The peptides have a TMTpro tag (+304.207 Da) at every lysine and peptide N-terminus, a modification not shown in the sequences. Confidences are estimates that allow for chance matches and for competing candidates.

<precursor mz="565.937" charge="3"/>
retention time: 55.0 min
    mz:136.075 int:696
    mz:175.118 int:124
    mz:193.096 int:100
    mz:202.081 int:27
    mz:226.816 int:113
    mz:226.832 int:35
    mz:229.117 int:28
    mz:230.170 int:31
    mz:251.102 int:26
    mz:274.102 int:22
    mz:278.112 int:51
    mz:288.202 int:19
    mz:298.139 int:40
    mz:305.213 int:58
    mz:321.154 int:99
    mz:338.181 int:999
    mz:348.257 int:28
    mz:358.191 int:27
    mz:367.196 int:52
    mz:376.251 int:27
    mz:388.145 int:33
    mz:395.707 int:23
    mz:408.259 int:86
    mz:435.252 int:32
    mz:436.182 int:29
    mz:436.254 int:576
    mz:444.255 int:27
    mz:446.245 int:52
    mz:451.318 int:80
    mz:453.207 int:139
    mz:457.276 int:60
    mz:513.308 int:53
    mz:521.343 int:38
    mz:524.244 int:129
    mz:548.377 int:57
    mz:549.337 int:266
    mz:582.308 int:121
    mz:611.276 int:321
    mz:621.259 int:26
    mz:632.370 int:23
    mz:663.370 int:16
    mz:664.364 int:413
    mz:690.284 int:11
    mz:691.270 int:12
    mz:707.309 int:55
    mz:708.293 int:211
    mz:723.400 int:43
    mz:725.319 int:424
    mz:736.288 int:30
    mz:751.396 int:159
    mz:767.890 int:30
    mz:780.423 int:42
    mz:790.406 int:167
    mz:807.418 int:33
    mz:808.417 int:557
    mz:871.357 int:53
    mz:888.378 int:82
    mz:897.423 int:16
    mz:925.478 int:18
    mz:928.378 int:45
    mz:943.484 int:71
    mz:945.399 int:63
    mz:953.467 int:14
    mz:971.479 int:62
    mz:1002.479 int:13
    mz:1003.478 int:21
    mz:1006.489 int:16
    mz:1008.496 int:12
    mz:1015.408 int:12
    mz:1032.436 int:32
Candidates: {"MLDSGYNSADYR": "99%"}
Modifications: only the fixed ones | Formula: C66[13C]7H111N17[15N]2O25S | Monoisotopic mass: 1694.7895 Da | Matched intensity: 83% | Bond coverage: 11 of 11 | Protein: Uncharacterized protein (Bd2212, Q6ML11) | Residues: 403-414
Annotation:
136.075	Y immonium
175.118	y1
202.081	internal NS
229.117	internal LD
274.102	internal SAD
278.112	internal YN
305.213	intact tag
321.154	y2-NH3
338.181	y2
388.145	internal NSAD
408.259	a1
436.182	y3-NH3
436.254	b1
453.207	y3
521.343	a2
524.244	y4
549.337	b2
611.276	y5
664.364	b3
707.309	y6-H2O
708.293	y6-NH3
723.400	a4
725.319	y6
751.396	b4
780.423	a5
790.406	b5-H2O
808.417	b5
871.357	y7-NH3
888.378	y7
928.378	y8-NH3
943.484	a6
945.399	y8
953.467	b6-H2O
971.479	b6
1015.408	y9-NH3
1032.436	y9

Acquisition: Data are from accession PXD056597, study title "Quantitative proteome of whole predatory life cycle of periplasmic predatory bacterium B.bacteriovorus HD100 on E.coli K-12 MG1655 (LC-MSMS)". Taxonomy: Bdellovibrio bacteriovorus HD100. The sample: strain: HD100 and K-12 MG1655; material: cell pellet; genotype: wild type; medium: Ca/HEPES buffer. Protease used: trypsin. These spectra were measured on Orbitrap Fusion Lumos.